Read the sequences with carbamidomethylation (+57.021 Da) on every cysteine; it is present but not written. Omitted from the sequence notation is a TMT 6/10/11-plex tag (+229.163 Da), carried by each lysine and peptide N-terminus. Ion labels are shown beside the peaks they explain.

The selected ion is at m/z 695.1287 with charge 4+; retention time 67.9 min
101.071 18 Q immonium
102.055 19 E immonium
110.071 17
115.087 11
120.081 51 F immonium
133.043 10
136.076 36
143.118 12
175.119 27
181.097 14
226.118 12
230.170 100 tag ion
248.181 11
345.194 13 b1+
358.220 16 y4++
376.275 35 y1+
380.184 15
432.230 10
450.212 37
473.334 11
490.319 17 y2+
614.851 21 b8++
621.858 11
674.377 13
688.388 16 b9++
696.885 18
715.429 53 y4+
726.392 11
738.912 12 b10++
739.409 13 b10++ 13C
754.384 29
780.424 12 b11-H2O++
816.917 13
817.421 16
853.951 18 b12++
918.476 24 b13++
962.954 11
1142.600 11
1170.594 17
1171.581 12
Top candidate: DGKPVESGFTTEEVQPQNK
Conf.: 0.99
PTMs: only the fixed ones | Molecular formula: C113[13C]12H200N27[15N]3O40 | Monoisotopic mass: 2776.4852 Da | Precursor error: +0.2 ppm | Bond coverage: 9 of 18 | Protein: Ig mu chain C region (IGHM, A0A3Q2H908) | Protein's organism: Equus caballus | Measured neutral mass: 2776.486 Da

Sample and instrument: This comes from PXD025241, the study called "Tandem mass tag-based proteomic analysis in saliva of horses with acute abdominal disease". Origin (species): Equus caballus. Sample conditions: material: saliva; mixed conditions: acute abdominal disease and healthy horses with pooled internal standard. Proteolysis: trypsin. Instrument: Q Exactive Plus.